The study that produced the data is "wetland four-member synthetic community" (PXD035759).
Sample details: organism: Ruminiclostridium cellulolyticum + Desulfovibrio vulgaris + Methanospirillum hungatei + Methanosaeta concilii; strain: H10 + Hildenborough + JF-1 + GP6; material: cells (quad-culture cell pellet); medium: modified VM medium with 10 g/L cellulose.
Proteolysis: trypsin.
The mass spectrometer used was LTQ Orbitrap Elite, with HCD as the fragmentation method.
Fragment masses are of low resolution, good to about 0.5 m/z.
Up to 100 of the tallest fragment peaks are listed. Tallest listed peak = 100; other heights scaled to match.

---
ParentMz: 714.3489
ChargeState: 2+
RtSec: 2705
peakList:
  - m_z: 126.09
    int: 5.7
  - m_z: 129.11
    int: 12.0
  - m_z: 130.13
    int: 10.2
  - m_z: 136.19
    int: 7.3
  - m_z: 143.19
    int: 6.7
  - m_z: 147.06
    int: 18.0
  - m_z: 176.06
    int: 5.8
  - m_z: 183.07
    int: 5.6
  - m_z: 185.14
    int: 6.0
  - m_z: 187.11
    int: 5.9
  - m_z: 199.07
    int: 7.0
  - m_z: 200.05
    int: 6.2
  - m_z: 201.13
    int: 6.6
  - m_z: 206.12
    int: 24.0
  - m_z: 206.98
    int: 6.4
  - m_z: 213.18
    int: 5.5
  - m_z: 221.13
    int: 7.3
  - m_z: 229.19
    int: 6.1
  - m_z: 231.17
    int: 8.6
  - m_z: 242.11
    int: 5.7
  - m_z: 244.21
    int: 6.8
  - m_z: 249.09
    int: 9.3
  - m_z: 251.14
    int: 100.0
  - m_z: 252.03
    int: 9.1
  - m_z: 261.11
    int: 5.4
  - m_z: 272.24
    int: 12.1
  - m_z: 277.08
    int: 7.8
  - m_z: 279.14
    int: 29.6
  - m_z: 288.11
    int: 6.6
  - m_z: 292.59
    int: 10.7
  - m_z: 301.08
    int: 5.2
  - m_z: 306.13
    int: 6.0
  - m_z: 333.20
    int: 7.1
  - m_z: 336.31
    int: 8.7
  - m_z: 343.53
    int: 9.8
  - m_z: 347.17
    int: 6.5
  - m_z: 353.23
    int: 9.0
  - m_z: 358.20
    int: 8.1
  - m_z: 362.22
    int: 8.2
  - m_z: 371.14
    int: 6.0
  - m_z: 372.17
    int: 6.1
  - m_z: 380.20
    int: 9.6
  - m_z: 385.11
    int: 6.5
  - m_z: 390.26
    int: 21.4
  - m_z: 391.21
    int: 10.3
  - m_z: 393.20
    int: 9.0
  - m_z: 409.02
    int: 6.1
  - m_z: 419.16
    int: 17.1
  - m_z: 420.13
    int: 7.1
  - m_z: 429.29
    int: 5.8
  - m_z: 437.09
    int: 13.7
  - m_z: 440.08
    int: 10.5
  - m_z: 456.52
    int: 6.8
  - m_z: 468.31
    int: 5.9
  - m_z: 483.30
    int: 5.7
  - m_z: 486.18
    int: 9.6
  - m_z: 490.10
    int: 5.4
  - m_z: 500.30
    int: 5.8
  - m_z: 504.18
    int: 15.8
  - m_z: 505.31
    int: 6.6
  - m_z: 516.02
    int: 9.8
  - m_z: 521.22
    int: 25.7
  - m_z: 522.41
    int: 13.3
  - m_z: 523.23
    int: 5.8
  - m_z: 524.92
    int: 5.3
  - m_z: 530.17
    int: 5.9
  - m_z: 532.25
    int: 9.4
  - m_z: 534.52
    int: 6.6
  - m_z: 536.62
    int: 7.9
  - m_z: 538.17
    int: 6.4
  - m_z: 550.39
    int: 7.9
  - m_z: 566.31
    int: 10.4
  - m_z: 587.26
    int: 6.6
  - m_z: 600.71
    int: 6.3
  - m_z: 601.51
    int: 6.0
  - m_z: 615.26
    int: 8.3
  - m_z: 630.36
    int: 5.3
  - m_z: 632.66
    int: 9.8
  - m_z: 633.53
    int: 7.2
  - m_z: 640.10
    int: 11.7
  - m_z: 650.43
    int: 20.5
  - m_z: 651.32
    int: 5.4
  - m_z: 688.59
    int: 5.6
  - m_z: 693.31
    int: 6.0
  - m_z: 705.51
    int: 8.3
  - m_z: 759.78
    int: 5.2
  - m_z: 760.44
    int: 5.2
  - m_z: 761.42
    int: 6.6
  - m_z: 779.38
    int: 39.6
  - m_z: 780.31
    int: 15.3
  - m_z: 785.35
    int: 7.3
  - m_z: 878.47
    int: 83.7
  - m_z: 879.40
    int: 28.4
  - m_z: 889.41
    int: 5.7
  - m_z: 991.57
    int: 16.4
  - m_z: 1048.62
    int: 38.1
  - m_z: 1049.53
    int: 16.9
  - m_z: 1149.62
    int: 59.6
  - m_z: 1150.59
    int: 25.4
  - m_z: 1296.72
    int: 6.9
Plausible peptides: {"MFTGIVEEMGSVK": 0.99}
Calculated mass: 1426.6836 Da; Mass error: -0.3 ppm; Cleavages seen: 11 of 12; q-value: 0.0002; Protein match: Riboflavin synthase (Ccel_2005, B8I3K9); Taxon: Ruminiclostridium cellulolyticum; Measured neutral mass: 1426.683 Da
Ion assignments: 251.14 (a(2)) | 878.47 (y(8)) | 1149.62 (y(11)) | 779.38 (y(7)) | 1048.62 (y(10)) | 279.14 (b(2)) | 879.40 (y(8) M+1) | 521.22 (y(5)) | 1150.59 (y(11) M+1) | 390.26 (y(4)) | 650.43 (y(6)) | 147.06 (y(1)) | 419.16 (b(4)-H2O) | 1049.53 (y(10) M+1) | 991.57 (y(9)) | 504.18 (y(5)-NH3) | 780.31 (y(7) M+1) | 437.09 (b(4)) | 129.11 (y(1)-H2O) | 566.31 (y(11)-H2O 2+) | 380.20 (b(3)) | 532.25 (b(5)-H2O) | 705.51 (precursor-H2O 2+) | 362.22 (b(3)-H2O) | 550.39 (b(5)) | 333.20 (y(3)) | 1296.72 (y(12)) | 505.31 (y(5)-NH3 M+1) | 372.17 (y(4)-H2O) | 229.19 (y(2)-NH3) | 889.41 (b(8)-H2O) | 651.32 (y(6) M+1) | 261.11 (b(2)-H2O) | 524.92 (y(10) 2+) | 760.44 (b(7)-H2O)